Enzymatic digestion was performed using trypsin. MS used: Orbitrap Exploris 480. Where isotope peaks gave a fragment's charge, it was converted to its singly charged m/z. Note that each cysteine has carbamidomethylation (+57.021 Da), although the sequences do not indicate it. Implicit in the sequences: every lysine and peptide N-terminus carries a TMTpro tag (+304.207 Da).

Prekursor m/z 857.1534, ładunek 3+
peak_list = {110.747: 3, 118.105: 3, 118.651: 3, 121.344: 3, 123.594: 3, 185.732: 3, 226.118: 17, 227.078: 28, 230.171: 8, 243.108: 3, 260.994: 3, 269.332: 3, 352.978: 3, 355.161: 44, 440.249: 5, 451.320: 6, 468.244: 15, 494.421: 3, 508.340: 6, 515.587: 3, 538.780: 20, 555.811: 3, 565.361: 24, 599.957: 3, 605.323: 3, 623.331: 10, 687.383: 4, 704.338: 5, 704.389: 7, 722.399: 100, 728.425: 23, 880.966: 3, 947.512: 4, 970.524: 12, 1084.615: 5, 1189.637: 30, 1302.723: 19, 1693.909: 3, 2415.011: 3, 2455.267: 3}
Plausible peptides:
* GSSSVPQELLAIINQYGGK 99%
Calculated monoisotopic mass: 2568.4408 Da
Matched intensity: 72%
Bond coverage: 10 of 18
Termini: one end was not made by the enzyme
Annotated peaks: 226.118 (PQ internal); 243.108 (NQ internal); 355.161 (PQE internal); 451.320 (y1); 468.244 (PQEL internal); 508.340 (y2); 565.361 (y3); 605.323 (b4-H2O); 623.331 (b4); 704.389 (b5-H2O); 722.399 (b5); 728.425 (y4); 947.512 (b7); 970.524 (y6); 1189.637 (b9); 1302.723 (b10)